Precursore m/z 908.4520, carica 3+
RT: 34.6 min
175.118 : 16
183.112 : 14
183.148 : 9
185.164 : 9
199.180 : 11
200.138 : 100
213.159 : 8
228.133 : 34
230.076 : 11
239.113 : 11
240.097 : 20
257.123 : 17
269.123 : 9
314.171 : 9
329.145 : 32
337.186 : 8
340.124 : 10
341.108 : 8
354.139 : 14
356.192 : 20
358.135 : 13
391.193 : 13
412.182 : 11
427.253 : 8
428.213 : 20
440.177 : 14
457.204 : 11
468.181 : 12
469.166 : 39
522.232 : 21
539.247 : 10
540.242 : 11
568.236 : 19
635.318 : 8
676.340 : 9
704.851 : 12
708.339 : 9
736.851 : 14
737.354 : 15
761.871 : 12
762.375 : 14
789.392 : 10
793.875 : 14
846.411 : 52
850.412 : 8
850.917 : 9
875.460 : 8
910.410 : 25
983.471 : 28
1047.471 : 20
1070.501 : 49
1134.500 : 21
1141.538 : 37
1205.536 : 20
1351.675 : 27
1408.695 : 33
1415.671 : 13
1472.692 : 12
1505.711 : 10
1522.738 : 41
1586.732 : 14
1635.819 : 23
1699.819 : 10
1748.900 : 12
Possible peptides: {"NIQQNDVVIINGPIASHGM[Oxidation]AIMSER": "99%"}
Modified residues: oxidation on M19 | Elemental formula: C114H191N35O38S2 | Mass error: -6.9 ppm | Bond coverage: 14 of 24 | Species: Flavobacterium johnsoniae | Residues whose order the peaks leave open: N1-I2, Q4-I9, P13-I14, G18-A20, S23-E24
Fragment matches:
175.118,y1 +R
391.193,y3 +SE
522.232,y4 +M
635.318,y5 +I
910.410,y8 +GM[Oxidation]A
1047.471,y9 +H
1134.500,y10 +S
1205.536,y11 +A
1415.671,y13 +PI
708.339,y13^2
1472.692,y14 +G
736.851,y14^2
1586.732,y15 +N
793.875,y15^2
1699.819,y16 +I
850.412,y16^2
228.133,b2 +NI
356.192,b3 +Q
789.392,y7-CH4SO
846.411,y8-CH4SO
983.471,y9-CH4SO
1070.501,y10-CH4SO
1141.538,y11-CH4SO
1351.675,y13-CH4SO
676.340,y13-CH4SO^2
1408.695,y14-CH4SO
704.851,y14-CH4SO^2
1522.738,y15-CH4SO
761.871,y15-CH4SO^2
1635.819,y16-CH4SO
1748.900,y17-CH4SO
200.138,a2
269.123,int NGP
314.171,int DVV
329.145,int NDV
358.135,int QND
427.253,int DVVI
428.213,int NDVV
457.204,int QNDV
737.354,y14^2 iso1
762.375,y15-CH4SO^2 iso1
850.917,y16^2 iso1

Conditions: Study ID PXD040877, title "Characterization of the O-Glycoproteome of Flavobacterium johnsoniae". The sample comes from Flavobacterium johnsoniae UW101. Experimental condition: strain: UW101; material: soluble fraction; extract: SDS-PAGE gel bands, trypsin digest. Digestion of the proteins employed trypsin. Instrument = Orbitrap Fusion Lumos.